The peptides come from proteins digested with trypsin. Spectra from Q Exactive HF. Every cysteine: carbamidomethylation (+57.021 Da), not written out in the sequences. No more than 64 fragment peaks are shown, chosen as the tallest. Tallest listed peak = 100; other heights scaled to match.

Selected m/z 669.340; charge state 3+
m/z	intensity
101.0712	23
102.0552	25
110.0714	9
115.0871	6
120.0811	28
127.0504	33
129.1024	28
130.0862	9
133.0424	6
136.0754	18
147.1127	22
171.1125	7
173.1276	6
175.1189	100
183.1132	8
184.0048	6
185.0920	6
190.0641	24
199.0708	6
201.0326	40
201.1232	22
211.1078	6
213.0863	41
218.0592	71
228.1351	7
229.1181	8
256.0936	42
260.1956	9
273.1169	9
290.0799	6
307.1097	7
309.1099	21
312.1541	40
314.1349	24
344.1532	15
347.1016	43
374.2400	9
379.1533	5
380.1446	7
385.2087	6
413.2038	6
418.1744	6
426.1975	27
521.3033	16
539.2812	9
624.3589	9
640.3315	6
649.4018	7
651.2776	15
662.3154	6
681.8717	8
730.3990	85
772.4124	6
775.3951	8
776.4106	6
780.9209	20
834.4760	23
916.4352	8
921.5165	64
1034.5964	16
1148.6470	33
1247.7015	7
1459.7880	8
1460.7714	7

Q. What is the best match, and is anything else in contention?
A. GCEVTPDVNISGQKFNIK [very strong]

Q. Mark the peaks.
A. 101.0712 [Imm-Q], 102.0552 [Imm-E], 120.0811 [Imm-F], 129.1024 [y1-H2O], 130.0862 [y1-NH3], 133.0424 [Imm-C(cam)], 147.1127 [y1], 173.1276 [int(VT-CO)], 183.1132 [int(VT-H2O)], 185.0920 [int(PD-CO)], 190.0641 [a2], 201.1232 [int(VT)], 211.1078 [int(EV-H2O)], 213.0863 [int(PD)], 218.0592 [b2], 228.1351 [int(NI)], 229.1181 [int(EV)], 260.1956 [y2], 273.1169 [int(SGQ)], 290.0799 [int(CE)], 312.1541 [int(PDV)], 314.1349 [int(TPD)], 347.1016 [b3], 374.2400 [y3], 413.2038 [int(VTPD)], 426.1975 [int(PDVN)], 521.3033 [y4], 539.2812 [int(PDVNI)], 624.3589 [y11++], 649.4018 [y5], 681.8717 [y12++], 730.3990 [y13++], 772.4124 [y14-NH3++], 780.9209 [y14++], 834.4760 [y7], 921.5165 [y8], 1034.5964 [y9], 1148.6470 [y10], 1247.7015 [y11], 1459.7880 [y13]

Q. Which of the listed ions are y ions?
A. y1, y2, y3, y4, y5, y7, y8, y9, y10, y11, y12, y13 and y14.

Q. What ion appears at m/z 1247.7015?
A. The signal at m/z 1247.7015 is annotated y11: the last 11 residues (VNISGQKFNIK), charge 1+.

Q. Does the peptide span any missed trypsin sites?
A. 1; cleavage was missed after K14.